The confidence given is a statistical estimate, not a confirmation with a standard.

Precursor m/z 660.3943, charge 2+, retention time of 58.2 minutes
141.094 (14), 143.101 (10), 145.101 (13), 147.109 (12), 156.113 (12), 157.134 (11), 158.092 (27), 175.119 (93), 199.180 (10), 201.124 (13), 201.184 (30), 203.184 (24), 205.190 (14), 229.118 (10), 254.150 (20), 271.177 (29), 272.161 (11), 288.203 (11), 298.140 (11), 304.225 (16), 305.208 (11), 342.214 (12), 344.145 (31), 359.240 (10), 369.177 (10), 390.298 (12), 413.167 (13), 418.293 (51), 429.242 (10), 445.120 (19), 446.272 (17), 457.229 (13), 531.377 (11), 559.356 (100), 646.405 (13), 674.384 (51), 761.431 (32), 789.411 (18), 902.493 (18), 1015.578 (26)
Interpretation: [+304.2054]-LLDDLSALR
Chance of being right: 0.99
Next best: -
Modifications: an iTRAQ 8-plex tag on the N-terminus
Precursor mass error: -1.7 ppm
Protein: Nuclear mitotic apparatus protein 1 (Numa1, F1LW91)
Residues: 887-895
Measured neutral mass: 1318.774 Da
Marked peaks:
158.092 y1-NH3
175.119 y1
201.124 internal LS
229.118 internal LD
254.150 internal LSA-H2O
271.177 y2-NH3
272.161 internal LSA
288.203 y2
305.208 tag ion
342.214 y3-NH3
344.145 internal LDD
359.240 y3
390.298 a1
418.293 b1
429.242 y4-NH3
446.272 y4
457.229 internal LDDL
531.377 b2
559.356 y5
646.405 b3
674.384 y6
761.431 b4
789.411 y7
902.493 y8

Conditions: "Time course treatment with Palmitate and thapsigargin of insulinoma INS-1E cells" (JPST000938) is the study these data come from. The sample is from Rattus rattus. Recorded for this sample: material: INS-1E insulinoma cells; strain: INS-1E. Protein digestion was performed with trypsin. Spectra from LTQ Orbitrap Velos, fragmentation method HCD.